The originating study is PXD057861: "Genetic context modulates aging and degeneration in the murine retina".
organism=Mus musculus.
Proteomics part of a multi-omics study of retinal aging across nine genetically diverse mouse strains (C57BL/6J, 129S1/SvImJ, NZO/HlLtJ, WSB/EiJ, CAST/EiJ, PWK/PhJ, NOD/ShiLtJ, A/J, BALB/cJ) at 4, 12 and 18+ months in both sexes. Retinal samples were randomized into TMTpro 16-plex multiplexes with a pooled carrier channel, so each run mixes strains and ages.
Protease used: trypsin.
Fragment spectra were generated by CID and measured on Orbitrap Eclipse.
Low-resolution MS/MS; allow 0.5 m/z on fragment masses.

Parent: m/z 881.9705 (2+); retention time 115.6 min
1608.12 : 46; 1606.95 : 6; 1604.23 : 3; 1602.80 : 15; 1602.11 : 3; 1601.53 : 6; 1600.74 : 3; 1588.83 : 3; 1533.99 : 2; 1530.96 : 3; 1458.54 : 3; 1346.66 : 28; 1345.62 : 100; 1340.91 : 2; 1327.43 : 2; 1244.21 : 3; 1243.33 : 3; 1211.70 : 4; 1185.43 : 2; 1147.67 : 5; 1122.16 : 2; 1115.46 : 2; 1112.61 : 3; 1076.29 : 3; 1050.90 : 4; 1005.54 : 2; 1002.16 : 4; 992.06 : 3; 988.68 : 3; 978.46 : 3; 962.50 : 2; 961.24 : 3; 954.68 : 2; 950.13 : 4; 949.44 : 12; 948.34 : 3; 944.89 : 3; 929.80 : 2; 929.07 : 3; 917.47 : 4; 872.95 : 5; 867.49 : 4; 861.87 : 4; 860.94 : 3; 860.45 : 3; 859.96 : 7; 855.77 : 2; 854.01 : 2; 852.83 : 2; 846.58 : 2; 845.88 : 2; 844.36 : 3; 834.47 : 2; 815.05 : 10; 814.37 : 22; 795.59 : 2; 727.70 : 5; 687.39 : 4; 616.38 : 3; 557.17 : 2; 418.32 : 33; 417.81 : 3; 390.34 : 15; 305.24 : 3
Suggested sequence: [TMTpro]-LPTAFDYVEFTR 0.99
Mods: a TMTpro tag on the N-terminus
Calculated monoisotopic mass: 1761.9262 Da
Explained intensity: 52%
Bonds covered: 8 of 11
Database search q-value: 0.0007
Species: Mus musculus
Residues the ladder does not order: P2-T3, E9-T11
Fragment assignments: [(1345.62, "y11"), (418.32, "b1"), (1346.66, "y11 iso1"), (814.37, "y6"), (390.34, "a1"), (949.44, "b6"), (1147.67, "y9"), (872.95, "precursor-H2O^2"), (687.39, "b4"), (1211.70, "b8"), (616.38, "b3"), (1588.83, "b11"), (1112.61, "b7"), (834.47, "b5")]